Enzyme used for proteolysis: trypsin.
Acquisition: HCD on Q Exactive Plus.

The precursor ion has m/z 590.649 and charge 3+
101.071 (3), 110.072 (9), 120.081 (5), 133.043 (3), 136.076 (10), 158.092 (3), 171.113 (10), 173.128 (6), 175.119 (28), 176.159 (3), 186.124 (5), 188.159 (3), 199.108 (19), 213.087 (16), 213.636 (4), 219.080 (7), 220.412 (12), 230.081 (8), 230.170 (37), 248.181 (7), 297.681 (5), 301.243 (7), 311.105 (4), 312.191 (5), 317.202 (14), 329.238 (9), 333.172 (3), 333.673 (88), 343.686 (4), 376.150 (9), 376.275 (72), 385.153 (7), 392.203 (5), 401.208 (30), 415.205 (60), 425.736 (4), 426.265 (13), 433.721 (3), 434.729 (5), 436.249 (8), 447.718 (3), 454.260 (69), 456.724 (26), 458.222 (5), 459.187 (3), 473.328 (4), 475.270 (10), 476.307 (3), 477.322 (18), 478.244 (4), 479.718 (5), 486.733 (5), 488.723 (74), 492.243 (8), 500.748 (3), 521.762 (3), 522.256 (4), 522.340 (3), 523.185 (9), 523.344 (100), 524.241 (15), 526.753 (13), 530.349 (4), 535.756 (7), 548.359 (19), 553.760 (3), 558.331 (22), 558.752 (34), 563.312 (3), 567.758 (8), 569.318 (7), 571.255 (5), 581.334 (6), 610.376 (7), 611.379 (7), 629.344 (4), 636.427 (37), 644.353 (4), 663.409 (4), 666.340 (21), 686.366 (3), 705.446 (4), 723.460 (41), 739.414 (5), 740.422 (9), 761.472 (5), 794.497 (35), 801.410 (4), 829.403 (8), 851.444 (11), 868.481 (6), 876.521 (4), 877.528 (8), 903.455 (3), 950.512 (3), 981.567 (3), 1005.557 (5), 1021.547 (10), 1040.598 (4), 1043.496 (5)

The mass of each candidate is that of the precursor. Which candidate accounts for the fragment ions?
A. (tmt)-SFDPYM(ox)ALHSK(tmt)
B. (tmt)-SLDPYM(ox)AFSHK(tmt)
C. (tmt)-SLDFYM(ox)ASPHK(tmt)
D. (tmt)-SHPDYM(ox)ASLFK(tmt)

(tmt)-SHPDYM(ox)ASLFK(tmt), labeled D.

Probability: 0.99
Assignments:
110.072: immonium H
120.081: immonium F
136.076: immonium Y
213.087: internal PD
219.080: internal M(ox)A
230.170: intact tag
311.105: internal YM(ox)
317.202: b1
333.673: b4^2
376.150: internal PDY
376.275: y1
415.205: b5^2
426.265: a2
436.249: b2-18
454.260: b2
479.718: b6-18^2
488.723: b6^2
523.185: internal PDYM(ox)
523.344: y2
524.241: b7^2
558.752: b8-18^2
567.758: b8^2
569.318: prec-64^3
636.427: y3
666.340: b4
705.446: y4-18
723.460: y4
794.497: y5
801.410: a5
829.403: b5
877.528: y6-64
1040.598: y7-64